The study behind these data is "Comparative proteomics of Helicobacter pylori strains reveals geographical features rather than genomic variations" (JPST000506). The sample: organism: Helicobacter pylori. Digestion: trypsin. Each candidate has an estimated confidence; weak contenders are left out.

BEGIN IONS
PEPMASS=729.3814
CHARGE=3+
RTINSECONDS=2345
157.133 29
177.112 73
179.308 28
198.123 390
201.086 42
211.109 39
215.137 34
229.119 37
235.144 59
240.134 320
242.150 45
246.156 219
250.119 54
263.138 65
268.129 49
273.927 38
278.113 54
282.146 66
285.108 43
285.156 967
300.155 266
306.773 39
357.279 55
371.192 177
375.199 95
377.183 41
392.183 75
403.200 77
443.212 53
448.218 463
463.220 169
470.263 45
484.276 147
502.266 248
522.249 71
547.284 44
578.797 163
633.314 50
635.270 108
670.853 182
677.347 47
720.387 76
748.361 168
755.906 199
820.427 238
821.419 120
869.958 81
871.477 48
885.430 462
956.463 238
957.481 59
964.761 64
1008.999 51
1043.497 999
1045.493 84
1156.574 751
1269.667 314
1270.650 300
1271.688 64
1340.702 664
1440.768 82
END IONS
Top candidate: [Carbamidomethyl]-LNYVEAVALISAHIMEEAR
Chance of being right: 0.65
Measured neutral mass: 2185.122 Da
Ion assignments: internal EA = 201.09, internal VE-H2O = 211.11, internal VE = 229.12, internal YV-CO = 235.14, internal AVA = 242.15, y2+ = 246.16, internal NY-CO = 250.12, internal YV = 263.14, b2-NH3+ = 268.13, internal NY = 278.11, internal VEA-H2O = 282.15, b2+ = 285.16, internal VEA = 300.16, internal EAVA = 371.19, y3+ = 375.20, internal NYV = 377.18, internal YVE = 392.18, y7++ = 443.21, b3+ = 448.22, internal YVEA = 463.22, y9++ = 522.25, b4+ = 547.28, y10++ = 578.80, y12++ = 670.85, y13++ = 720.39, y6+ = 748.36, y14++ = 755.91, y15++ = 820.43, y16++ = 869.96, y7+ = 885.43, y8+ = 956.46, y9+ = 1043.50, y10+ = 1156.57, y11+ = 1269.67, y12+ = 1340.70